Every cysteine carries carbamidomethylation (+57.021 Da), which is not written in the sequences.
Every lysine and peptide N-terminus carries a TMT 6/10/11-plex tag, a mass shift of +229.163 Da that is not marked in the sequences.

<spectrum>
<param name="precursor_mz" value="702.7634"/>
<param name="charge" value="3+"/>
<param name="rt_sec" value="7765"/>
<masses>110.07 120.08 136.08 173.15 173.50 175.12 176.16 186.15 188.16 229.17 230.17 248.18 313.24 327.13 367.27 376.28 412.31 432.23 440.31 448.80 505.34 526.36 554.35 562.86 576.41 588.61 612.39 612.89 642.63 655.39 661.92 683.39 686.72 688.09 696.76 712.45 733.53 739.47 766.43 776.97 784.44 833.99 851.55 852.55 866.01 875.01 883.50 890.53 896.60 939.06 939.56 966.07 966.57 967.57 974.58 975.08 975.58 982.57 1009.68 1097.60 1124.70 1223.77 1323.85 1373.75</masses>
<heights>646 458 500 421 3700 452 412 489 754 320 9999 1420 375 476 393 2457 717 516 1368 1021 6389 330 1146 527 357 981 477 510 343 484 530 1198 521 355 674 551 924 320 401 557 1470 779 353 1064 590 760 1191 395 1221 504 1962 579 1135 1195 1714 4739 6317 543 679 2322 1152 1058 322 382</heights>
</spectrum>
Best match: PLNETVVDLYKK (confidence 99%)
Elemental formula: C89[13C]12H167N18[15N]3O26
Calculated mass: 2105.2705 Da
Precursor error: -1.0 ppm
Bond coverage: 11 of 11
Precursor neutral mass: 2105.268 Da
Specificity: one end was not made by the enzyme
Residues the ladder does not order: none
Labelled peaks:
m/z 136.08: Imm-Y
m/z 230.17: cleaved tag
m/z 367.27: y2++
m/z 376.28: y1
m/z 412.31: a2
m/z 440.31: b2
m/z 448.80: y3++
m/z 505.34: y4++
m/z 526.36: a3
m/z 554.35: b3
m/z 562.86: y5++
m/z 612.39: y6++
m/z 612.89: y6++ isotope
m/z 655.39: a4
m/z 661.92: y7++
m/z 683.39: b4
m/z 696.76: parent-H2O+++
m/z 712.45: y8++
m/z 733.53: y2
m/z 766.43: b5-H2O
m/z 776.97: y9++
m/z 784.44: b5
m/z 833.99: y10++
m/z 866.01: b11++
m/z 883.50: b6
m/z 890.53: y11++
m/z 896.60: y3
m/z 982.57: b7
m/z 1009.68: y4
m/z 1097.60: b8
m/z 1124.70: y5
m/z 1223.77: y6
m/z 1373.75: b10

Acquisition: Sample from Sus scrofa domesticus. Sample details: strain: Large White; material: myocardial tissue. The protease here was trypsin. The fragmentation method was HCD, and the measurements were made on Orbitrap Fusion.